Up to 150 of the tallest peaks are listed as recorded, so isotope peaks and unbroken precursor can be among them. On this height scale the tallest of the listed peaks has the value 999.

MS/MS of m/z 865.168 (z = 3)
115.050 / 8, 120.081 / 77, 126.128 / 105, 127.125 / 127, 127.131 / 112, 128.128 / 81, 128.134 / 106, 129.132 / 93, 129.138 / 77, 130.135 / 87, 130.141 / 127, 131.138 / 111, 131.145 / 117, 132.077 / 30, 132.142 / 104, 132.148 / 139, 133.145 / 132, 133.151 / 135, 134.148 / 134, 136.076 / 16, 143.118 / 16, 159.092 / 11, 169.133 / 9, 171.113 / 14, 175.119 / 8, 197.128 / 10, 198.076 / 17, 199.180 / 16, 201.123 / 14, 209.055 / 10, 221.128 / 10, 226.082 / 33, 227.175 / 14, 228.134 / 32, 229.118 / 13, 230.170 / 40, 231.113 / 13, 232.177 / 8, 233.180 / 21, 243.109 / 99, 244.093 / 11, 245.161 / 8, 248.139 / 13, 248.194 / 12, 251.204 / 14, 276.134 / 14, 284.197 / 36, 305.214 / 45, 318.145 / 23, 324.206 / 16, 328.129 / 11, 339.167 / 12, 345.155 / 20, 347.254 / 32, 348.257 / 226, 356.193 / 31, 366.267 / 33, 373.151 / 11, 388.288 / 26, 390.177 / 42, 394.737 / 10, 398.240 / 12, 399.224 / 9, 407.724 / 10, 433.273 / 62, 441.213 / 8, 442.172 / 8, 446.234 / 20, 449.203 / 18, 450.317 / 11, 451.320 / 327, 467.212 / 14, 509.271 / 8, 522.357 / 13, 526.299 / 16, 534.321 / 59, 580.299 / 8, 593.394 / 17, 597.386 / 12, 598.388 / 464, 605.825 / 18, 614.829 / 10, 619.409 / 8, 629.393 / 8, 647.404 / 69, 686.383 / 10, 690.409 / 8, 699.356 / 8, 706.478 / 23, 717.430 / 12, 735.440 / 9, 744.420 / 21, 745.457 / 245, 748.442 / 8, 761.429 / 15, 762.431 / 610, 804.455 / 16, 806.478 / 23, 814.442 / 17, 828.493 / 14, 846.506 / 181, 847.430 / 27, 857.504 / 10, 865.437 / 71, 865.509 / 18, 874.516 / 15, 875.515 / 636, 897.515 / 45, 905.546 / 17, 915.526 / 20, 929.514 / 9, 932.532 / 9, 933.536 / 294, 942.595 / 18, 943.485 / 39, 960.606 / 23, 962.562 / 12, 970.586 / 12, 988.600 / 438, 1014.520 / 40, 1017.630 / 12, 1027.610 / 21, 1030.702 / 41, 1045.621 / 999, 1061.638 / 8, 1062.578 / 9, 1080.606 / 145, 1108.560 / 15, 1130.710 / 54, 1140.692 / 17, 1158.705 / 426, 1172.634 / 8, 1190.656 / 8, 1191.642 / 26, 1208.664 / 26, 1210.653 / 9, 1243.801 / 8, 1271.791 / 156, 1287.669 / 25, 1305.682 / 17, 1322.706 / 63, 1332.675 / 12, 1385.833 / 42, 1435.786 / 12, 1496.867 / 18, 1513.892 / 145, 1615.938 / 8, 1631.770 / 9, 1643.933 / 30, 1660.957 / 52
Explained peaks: 451.32 y1, 598.39 y2, 745.46 y3, 846.51 y4, 933.54 y5, 1080.61 y6, 1208.66 y7, 1322.71 y8, 1435.79 y9, 433.27 b1, 534.32 b2, 647.40 b3, 762.43 b4, 875.52 b5, 988.60 b6, 1045.62 b7, 1158.71 b8, 1271.79 b9, 1385.83 b10, 1513.89 b11, 1660.96 b12, 828.49 y4-H2O, 915.53 y5-H2O, 1190.66 y7-H2O, 1191.64 y7-NH3, 1305.68 y8-NH3, 629.39 b3-H2O, 744.42 b4-H2O, 857.50 b5-H2O, 970.59 b6-H2O, 1027.61 b7-H2O, 1140.69 b8-H2O, 1496.87 b11-NH3, 1643.93 b12-NH3, 619.41 a3, 960.61 a6, 1017.63 a7, 1130.71 a8, 1243.80 a9, 143.12 int. LG-CO, 171.11 int. LG, 199.18 int. LL-CO, 201.12 int. LD-CO, 227.18 int. LL, 228.13 int. IN, 229.12 int. LD, 243.11 int. NQ, 248.14 int. QF-CO, 276.13 int. QF, 284.20 int. LLG, 356.19 int. INQ, 390.18 int. NQF, 398.24 int. GLIN, 399.22 int. DLLG, 120.08 imm(F), 305.21 cleaved tag, 126.13 reporter ion, 127.13 reporter ion, 127.13 reporter ion, 128.13 reporter ion, 128.13 reporter ion, 129.13 reporter ion, 129.14 reporter ion, 130.14 reporter ion, 130.14 reporter ion, 131.14 reporter ion, 131.15 reporter ion, 132.14 reporter ion, 132.15 reporter ion, 133.15 reporter ion, 133.15 reporter ion, 134.15 reporter ion
Peptide matches:
* [TMTpro]-QTLDLLGLINQFSTFFK[TMTpro] (prob. 99%)
Elemental formula: C110[13C]14H195N23[15N]4O32
Monoisotopic mass: 2592.4813 Da
Backbone bonds with an ion: 16 of 16
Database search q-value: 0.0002
Protein: G-protein coupled receptor 37-like 1 (Gpr37l1, Q9QYC5)
Taxon: Rattus norvegicus
Precursor neutral mass: 2592.482 Da
Likely also present: [TMTpro]-YFAQEALTVLSLA, 2+, precursor 865.49. Ions: 686.38 b3, 814.44 b4, 943.49 b5, 1014.52 b6

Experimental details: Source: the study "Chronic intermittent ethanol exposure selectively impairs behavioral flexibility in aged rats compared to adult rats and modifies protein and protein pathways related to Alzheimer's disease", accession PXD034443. Sample from Rattus norvegicus. Sample details: material: hippocampus; time: young adult (8 weeks old at start); tmt mix: ethanol gavage and water gavage rats; fraction: 14. Proteins were subjected to digestion with trypsin. Analysis was carried out on Q Exactive HF.